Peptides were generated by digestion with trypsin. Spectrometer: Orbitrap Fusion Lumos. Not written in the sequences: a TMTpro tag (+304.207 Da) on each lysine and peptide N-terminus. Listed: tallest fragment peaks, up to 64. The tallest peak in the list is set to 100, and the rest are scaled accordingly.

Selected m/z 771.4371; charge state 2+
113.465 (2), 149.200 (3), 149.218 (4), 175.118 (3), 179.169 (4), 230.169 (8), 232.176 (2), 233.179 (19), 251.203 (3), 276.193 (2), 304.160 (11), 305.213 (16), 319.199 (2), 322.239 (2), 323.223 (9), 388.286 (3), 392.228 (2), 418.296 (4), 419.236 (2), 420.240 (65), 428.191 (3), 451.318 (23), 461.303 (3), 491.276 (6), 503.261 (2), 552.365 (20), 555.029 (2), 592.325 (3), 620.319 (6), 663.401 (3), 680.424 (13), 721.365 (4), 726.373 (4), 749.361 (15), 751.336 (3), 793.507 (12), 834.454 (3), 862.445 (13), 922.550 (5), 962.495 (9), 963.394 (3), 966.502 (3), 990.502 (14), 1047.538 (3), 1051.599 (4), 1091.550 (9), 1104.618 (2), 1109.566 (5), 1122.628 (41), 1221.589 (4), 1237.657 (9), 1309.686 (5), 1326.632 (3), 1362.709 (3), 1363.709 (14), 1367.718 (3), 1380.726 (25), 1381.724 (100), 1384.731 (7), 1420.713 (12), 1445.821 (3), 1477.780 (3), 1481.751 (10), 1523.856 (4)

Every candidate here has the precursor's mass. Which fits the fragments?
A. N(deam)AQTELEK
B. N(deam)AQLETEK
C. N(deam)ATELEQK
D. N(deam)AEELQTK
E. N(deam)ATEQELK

D, sequence N(deam)AEELQTK. Counting the matched b and y ions gives 7 for A, 7 for B, 9 for C, 14 for D and 8 for E.

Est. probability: 99%
Assignments:
cleaved tag	305.21
b1	420.24
y1	451.32
b2	491.28
y2	552.37
a3	592.33
b3	620.32
y3-NH3	663.40
y3	680.42
a4	721.37
b4	749.36
y4	793.51
a5	834.45
b5	862.45
y5	922.55
b6	990.50
y6	1051.60
b7	1091.55
y7-H2O	1104.62
y7	1122.63